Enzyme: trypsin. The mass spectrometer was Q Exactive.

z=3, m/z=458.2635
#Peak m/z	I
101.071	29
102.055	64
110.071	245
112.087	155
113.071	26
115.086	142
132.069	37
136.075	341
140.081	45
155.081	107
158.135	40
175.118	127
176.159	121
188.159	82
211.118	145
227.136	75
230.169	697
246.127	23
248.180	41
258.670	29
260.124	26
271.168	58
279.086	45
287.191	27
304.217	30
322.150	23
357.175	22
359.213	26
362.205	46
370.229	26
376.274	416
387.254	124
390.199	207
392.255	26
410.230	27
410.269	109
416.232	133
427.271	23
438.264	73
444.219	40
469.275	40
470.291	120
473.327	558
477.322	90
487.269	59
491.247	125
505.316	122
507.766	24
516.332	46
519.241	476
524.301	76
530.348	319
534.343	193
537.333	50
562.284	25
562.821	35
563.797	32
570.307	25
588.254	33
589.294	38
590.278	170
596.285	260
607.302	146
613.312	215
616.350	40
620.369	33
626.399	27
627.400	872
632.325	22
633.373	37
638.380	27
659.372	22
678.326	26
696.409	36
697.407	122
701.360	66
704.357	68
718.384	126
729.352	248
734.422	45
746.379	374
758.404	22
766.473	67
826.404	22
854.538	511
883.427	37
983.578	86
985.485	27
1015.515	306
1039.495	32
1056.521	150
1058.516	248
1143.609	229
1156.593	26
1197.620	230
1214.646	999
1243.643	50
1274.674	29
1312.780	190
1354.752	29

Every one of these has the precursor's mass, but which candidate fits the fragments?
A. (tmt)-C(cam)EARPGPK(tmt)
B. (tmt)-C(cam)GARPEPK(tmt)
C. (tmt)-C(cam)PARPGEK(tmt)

Candidate A. b and y ions matched in the spectrum: 11 for A, 4 for B and 4 for C.

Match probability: 99%
Peak annotations:
102.055 → E immonium
112.087 → R-NH3 immonium
230.169 → cleaved tag
362.205 → a1
376.274 → y1
390.199 → b1
392.255 → y5++
473.327 → y2
491.247 → a2
519.241 → b2
530.348 → y3
562.284 → a3
590.278 → b3
627.400 → y4
718.384 → a4
729.352 → b4-NH3
746.379 → b4
766.473 → y5-NH3
826.404 → b5-NH3
854.538 → y6
883.427 → b6-NH3
983.578 → y7